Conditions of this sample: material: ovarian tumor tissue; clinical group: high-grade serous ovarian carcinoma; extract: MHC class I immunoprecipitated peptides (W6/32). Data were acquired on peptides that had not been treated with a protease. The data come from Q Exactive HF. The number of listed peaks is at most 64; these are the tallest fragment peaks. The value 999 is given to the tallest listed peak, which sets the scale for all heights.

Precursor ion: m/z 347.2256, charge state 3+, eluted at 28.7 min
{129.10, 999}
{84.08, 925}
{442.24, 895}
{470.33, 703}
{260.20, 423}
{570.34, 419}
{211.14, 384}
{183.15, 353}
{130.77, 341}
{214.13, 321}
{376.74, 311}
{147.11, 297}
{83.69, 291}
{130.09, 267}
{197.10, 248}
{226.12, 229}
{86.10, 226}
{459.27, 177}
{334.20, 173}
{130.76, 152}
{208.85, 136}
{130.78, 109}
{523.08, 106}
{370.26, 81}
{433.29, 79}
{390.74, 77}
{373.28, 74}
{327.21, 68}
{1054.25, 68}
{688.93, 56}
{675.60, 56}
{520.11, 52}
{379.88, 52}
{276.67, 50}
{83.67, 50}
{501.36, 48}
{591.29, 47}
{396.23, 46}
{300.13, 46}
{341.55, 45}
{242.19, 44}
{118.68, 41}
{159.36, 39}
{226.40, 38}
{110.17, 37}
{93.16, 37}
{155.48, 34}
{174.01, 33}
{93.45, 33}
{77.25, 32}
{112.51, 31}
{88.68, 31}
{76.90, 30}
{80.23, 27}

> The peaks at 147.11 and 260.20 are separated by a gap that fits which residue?
Here the gap is 113.09, a match for leucine or isoleucine (L/I) with its residue mass of 113.08.

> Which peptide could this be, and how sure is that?
GRIDKPILK [99%]

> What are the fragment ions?
84.08 [immonium K-NH3]; 86.10 [immonium L/I]; 129.10 [y1-H2O]; 130.09 [y1-NH3]; 147.11 [y1]; 183.15 [internal PI-CO]; 197.10 [b2-NH3]; 211.14 [internal PI]; 214.13 [b2]; 242.19 [y2-H2O]; 260.20 [y2]; 276.67 [b5-H2O 2+]; 327.21 [b3]; 334.20 [b6 2+]; 341.55 [prec-NH3 3+]; 373.28 [y3]; 390.74 [b7 2+]; 442.24 [b4]; 470.33 [y4]; 570.34 [b5]

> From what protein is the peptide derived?
Large ribosomal subunit protein uL2 (RPL8, P62917), residues 173 to 181.

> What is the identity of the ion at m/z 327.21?
At m/z 327.21: b3, corresponding to the first 3 residues (GRI), charge 1+.

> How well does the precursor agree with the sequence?
m/z calculated: 347.2256. Resulting error: 0.0 ppm.